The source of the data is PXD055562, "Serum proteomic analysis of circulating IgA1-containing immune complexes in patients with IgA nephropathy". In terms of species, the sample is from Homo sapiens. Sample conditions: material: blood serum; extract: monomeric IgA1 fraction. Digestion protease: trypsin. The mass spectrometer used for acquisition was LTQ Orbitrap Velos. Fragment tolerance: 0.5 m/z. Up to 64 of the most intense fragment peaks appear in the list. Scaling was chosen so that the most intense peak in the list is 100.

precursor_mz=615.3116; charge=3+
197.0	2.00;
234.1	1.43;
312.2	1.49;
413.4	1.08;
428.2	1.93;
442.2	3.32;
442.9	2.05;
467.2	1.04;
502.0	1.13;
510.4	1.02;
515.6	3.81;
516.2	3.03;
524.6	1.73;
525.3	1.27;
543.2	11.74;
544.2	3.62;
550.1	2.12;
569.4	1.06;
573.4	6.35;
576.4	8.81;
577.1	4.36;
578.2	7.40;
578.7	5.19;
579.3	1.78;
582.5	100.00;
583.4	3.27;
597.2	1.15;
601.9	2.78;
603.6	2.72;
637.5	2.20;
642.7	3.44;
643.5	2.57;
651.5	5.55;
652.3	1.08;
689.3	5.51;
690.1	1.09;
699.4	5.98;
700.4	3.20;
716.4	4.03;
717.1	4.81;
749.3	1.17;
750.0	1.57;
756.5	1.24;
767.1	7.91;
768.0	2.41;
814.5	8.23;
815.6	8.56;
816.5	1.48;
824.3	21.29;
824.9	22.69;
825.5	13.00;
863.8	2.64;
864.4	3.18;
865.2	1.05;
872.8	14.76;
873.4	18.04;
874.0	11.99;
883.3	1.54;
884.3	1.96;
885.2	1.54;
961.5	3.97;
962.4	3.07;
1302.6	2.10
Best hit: VPDTFEGHFDGVPVISK
Match confidence: 0.99
Formula: C85H126N20O26
Calculated mass: 1842.9152 Da
Mass error: -1.2 ppm
Share of listed intensity explained: 64%
From protein: Inter-alpha-trypsin inhibitor heavy chain H2 (ITIH2, P19823)
Protein positions: 226-242
Cleavage: one end was not made by the enzyme
Order not shown by the fragments: F5-E6, G7-H8, P13-K17
Fragment annotation:
b8^2 442.2
b9^2 515.6
y5 543.2
y5 iso1 544.2
b10^2 573.4
y16-H2O^3 576.4
y11^2 578.2
y16^3 582.5
b11^2 601.9
b12^2 651.5
b6 689.3
b6 iso1 690.1
y7 699.4
y7 iso1 700.4
y13^2 716.4
y14^2 767.1
y8 814.5
y15-H2O^2 815.6
y15^2 824.9
y16^2 873.4
b8 883.3
y9 961.5
y9 iso1 962.4